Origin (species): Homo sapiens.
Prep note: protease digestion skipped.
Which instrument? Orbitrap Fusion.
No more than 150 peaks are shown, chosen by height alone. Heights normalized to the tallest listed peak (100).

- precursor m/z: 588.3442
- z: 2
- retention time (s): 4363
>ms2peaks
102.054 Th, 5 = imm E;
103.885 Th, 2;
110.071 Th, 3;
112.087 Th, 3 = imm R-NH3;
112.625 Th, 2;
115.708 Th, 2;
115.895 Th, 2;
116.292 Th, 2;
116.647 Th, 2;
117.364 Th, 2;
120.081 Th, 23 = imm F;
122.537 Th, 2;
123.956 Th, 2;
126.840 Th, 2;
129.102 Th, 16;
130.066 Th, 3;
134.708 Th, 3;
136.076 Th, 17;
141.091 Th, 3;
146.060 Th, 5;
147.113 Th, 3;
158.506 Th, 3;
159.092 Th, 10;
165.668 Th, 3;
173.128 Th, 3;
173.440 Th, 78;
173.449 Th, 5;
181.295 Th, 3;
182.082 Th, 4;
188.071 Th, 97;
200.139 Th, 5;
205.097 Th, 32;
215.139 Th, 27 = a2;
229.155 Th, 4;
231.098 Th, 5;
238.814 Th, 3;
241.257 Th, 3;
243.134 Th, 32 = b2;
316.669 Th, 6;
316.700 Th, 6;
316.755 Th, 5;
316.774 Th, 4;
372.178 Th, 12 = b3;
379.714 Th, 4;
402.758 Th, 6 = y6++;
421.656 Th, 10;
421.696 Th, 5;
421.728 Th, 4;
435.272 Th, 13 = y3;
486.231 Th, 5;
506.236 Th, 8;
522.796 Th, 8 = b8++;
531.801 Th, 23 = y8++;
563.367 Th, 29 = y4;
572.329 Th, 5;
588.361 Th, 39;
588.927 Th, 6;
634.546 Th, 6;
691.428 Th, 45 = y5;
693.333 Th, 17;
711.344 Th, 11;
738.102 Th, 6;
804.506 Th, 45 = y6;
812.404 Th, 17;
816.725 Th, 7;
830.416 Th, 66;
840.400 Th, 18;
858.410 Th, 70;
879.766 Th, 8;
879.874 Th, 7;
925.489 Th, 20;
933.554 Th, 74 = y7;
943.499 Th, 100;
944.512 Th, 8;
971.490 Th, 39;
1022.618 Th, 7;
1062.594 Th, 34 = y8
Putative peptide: LEELQKRFI (99%)
Mods: none
Chemical formula: C54H90N14O15
Intensity explained: 31%
Protein: Proteasome subunit beta type-2 (PSMB2, P49721)
Neutral mass: 1174.674 Da